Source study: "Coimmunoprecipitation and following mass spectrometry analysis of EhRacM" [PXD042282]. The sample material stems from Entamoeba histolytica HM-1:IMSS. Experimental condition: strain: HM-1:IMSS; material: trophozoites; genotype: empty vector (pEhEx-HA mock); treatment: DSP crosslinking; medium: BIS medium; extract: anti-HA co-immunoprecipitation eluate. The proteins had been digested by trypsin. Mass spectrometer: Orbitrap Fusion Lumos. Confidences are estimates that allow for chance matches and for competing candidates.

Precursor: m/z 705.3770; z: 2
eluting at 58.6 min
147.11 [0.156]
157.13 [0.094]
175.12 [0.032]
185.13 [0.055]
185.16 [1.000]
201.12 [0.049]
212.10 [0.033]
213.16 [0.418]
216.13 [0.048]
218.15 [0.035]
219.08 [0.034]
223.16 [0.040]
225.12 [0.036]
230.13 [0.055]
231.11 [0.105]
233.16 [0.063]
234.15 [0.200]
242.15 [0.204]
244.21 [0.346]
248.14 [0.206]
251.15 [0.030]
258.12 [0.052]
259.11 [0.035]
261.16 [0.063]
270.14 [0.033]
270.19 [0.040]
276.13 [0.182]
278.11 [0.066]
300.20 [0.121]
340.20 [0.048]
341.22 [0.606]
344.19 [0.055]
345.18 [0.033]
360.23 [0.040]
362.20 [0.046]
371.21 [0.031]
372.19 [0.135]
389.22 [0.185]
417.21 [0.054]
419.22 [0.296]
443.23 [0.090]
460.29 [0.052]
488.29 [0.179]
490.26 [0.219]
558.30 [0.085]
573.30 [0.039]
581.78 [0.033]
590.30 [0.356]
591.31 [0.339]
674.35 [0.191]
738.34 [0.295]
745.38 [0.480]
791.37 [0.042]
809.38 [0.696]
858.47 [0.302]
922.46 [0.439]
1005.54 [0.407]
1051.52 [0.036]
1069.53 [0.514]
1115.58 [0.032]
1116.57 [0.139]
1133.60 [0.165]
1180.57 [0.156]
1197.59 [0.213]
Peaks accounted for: 147.11 [y1], 234.15 [y2], 362.20 [y3], 419.22 [y4], 490.26 [y5], 591.31 [y6], 738.34 [y7], 809.38 [y8], 922.46 [y9], 1069.53 [y10], 1197.59 [y11], 213.16 [b2], 341.22 [b3], 488.29 [b4], 216.13 [y2-H2O], 344.19 [y3-H2O], 345.18 [y3-NH3], 573.30 [y6-H2O], 674.35 [y7-CH4SO], 745.38 [y8-CH4SO], 791.37 [y8-H2O], 858.47 [y9-CH4SO], 1005.54 [y10-CH4SO], 1051.52 [y10-H2O], 1133.60 [y11-CH4SO], 1180.57 [y11-NH3], 590.30 [y11-H2O++], 185.16 [a2], 460.29 [a4], 157.13 [internal LA-CO], 185.13 [internal LA], 219.08 [internal AM(ox)], 233.16 [internal FL-CO], 242.15 [internal IQ], 248.14 [internal QF-CO], 261.16 [internal FL], 276.13 [internal QF], 389.22 [internal IQF]
Sequences that fit:
- VIQFLAM(ox)TAGQSK [firm]
Molecular formula: C62H104N16O19S
Calculated mass: 1408.7384 Da
Intensity explained: 83%
Protein: Myosin heavy chain (EHI_110180, C4LU72)
Position in protein: 209-221
Species: Entamoeba histolytica
Observed mass: 1408.739 Da
Order not shown by the fragments: V1-I2